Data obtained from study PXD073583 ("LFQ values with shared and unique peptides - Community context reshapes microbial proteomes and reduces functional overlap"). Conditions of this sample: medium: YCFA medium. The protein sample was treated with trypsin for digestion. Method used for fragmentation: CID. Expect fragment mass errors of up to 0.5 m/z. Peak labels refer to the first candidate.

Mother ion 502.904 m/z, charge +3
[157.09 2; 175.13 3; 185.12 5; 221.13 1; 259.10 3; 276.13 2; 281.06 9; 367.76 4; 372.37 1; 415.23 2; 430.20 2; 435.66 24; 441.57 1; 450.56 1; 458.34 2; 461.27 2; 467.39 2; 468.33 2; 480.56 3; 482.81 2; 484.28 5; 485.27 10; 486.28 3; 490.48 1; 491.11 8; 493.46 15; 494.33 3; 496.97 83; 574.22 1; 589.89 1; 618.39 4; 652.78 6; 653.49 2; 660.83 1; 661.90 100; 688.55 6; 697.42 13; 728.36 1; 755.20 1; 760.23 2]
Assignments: y12++ = 661.90, parent-H2O+++ = 496.97, y12-H2O+++ = 435.66, y13++ = 697.42, y12-H2O++ = 652.78, b2 = 185.12, y11++ = 618.39, y5++ = 367.76
Suggested sequence: IASGSNGADYHWTK
Reliability: 90%
Alternatives: n/a
Molecular formula: C66H95N19O22 | Share of listed intensity explained: 70% | Bonds covered: 4 of 13 | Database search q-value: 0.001 | Organism: Butyrivibrio fibrisolvens | Neutral mass: 1505.690 Da